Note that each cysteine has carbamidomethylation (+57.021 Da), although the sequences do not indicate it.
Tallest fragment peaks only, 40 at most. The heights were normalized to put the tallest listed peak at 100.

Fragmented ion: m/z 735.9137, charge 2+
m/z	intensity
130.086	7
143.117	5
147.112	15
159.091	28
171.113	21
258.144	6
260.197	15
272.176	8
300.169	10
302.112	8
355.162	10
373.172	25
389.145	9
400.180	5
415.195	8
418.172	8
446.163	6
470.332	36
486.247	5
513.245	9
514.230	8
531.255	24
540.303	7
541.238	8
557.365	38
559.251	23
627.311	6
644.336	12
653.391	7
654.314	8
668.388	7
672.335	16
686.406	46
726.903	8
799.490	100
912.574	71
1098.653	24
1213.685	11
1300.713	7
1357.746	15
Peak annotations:
147.112	y1+ +K
260.197	y2+ +L
470.332	y4+ +PI
557.365	y5+ +S
686.406	y6+ +E
799.490	y7+ +L
912.574	y8+ +L
1098.653	y9+ +W
1213.685	y10+ +D
1300.713	y11+ +S
171.113	b2+ +LG
258.144	b3+ +S
373.172	b4+ +D
559.251	b5+ +W
672.335	b6+ +L
130.086	y1-NH3+
355.162	b4-H2O+
541.238	b5-H2O+
143.117	a2+
531.255	a5+
644.336	a6+
726.903	precursor-H2O++
272.176	internal WL-CO
300.169	internal WL
302.112	internal DW
389.145	internal SDW
415.195	internal DWL
446.163	internal GSDW
159.091	imm(W)
Rank 1: LGSDWLLESPILK
Chance of being right: 99%
Chemical formula: C69H111N15O20; Calculated mass: 1469.8130 Da; Intensity explained: 88%; Residues whose order the peaks leave open: L1-G2, P10-I11

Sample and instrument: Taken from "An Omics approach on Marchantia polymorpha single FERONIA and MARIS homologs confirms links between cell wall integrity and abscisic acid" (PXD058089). The biological material was derived from Marchantia polymorpha. Sample details: run type: fraction series; material: thallus with rhizoids; pooled conditions: Tak-1, Tak-2, Mpfer-1, Mpmri-1; extract: strong cation exchange fractionation; fraction: SCX fraction 7. The peptides result from digestion with trypsin. Data were collected with HCD fragmentation on Q Exactive Plus.